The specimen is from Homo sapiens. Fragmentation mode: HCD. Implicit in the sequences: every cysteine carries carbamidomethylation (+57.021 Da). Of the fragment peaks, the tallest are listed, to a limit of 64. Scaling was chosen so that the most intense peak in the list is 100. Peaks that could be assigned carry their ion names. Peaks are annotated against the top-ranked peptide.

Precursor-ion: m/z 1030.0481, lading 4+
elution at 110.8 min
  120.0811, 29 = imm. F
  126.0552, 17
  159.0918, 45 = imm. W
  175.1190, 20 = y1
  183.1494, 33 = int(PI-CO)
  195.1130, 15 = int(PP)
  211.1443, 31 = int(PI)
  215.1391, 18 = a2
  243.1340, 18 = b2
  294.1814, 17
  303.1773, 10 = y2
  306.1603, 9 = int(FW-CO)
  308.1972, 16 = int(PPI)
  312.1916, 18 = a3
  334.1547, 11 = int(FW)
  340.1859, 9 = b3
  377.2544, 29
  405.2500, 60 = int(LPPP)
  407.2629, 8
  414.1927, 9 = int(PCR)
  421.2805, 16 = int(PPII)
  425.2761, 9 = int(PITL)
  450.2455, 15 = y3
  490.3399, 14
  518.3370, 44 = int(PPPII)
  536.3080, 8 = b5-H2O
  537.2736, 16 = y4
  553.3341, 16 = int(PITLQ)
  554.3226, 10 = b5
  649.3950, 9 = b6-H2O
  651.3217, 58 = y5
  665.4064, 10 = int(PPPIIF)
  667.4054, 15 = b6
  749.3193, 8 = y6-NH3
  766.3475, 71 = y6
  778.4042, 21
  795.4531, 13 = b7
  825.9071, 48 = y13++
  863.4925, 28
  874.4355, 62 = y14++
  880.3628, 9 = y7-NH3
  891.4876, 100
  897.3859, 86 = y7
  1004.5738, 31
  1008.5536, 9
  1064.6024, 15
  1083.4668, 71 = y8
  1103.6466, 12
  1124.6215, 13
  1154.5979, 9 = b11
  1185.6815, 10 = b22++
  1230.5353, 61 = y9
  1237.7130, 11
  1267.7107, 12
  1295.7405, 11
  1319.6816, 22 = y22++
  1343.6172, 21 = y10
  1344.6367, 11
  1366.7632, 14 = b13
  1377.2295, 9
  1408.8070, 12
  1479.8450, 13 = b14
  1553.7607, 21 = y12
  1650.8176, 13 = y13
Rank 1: LEPITLQSGQSLVLPCRPPIGLPPPIIFWMDNSFQR
Confidence: 0.99
Error: -1.5 ppm
Protein match: Neuronal cell adhesion molecule (NRCAM, Q92823)
Position in protein: 152-187
Taxon: Homo sapiens
Precursor neutral mass: 4116.163 Da
Order not fixed by the main ion series: L1-E2, I4-T5, S8-S11, L12-V13, P15-L22, P25-I26